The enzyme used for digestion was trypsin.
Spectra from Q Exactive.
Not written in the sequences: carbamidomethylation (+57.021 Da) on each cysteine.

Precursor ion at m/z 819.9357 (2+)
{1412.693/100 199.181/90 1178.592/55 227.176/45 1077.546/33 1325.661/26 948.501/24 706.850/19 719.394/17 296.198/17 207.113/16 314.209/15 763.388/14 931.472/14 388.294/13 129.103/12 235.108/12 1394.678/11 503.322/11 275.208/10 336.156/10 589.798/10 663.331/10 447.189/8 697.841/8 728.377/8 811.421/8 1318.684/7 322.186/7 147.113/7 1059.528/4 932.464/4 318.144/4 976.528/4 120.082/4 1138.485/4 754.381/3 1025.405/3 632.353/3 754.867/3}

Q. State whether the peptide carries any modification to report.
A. No, none.

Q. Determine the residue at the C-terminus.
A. Lysine, K.

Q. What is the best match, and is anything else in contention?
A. IISFTEQTSEDLKK (99%)

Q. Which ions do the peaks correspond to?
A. 147.11 -> y1, 275.21 -> y2, 388.29 -> y3, 503.32 -> y4, 719.39 -> y6, 948.50 -> y8, 1077.55 -> y9, 1178.59 -> y10, 589.80 -> y10 2+, 1325.66 -> y11, 663.33 -> y11 2+, 1412.69 -> y12, 706.85 -> y12 2+, 763.39 -> y13 2+, 227.18 -> b2, 314.21 -> b3, 129.10 -> y1-H2O, 931.47 -> y8-NH3, 1059.53 -> y9-H2O, 1394.68 -> y12-H2O, 697.84 -> y12-H2O 2+, 754.38 -> y13-H2O 2+, 296.20 -> b3-H2O, 199.18 -> a2, 811.42 -> precursor-NH3 2+, 207.11 -> internal-SF-CO, 235.11 -> internal-SF, 318.14 -> internal-SFT-H2O, 336.16 -> internal-SFT, 120.08 -> immonium F

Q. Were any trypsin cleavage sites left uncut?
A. The missed-cleavage count is 1, with no cut after K13.

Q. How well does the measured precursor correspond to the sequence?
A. By calculation the m/z is 819.9329, which means an error of +3.4 ppm.

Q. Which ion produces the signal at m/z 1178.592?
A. m/z 1178.592 is due to y10, that is, the last 10 residues (TEQTSEDLKK), charge 1+.